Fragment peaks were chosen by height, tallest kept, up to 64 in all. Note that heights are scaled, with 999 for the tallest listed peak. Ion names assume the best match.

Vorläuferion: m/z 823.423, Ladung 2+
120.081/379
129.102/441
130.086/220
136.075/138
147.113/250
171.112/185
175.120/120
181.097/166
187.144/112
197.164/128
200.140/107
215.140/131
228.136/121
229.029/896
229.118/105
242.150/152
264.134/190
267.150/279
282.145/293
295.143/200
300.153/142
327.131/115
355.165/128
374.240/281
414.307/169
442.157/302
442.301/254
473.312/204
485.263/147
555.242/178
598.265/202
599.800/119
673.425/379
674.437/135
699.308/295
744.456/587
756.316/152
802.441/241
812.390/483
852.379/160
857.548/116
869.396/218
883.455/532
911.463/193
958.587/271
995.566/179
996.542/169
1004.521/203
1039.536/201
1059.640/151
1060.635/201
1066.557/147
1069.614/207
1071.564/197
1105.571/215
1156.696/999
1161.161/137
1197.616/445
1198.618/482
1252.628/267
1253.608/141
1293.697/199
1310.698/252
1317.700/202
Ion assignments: y1 +R at 175.120; y9 at 1004.521; y10 +T at 1105.571; y11 +F at 1252.628; b2 +FF at 295.143; b7-H2O at 812.390; a2 at 267.150; imm F at 120.081
Proposed peptides:
  FFVFTGMTLDQALR - 90%
Elemental formula: C77H116N18O20S
Calculated mass: 1644.8334 Da
From protein: PH and SEC7 domain-containing protein 1 (PSD, A5PKW4)
Location: 597-610
Organism: Homo sapiens

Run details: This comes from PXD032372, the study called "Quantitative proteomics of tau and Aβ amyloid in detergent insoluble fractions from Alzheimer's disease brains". Sample from Homo sapiens. The digest was prepared with trypsin. Acquisition details: instrument Orbitrap Eclipse, fragmentation HCD.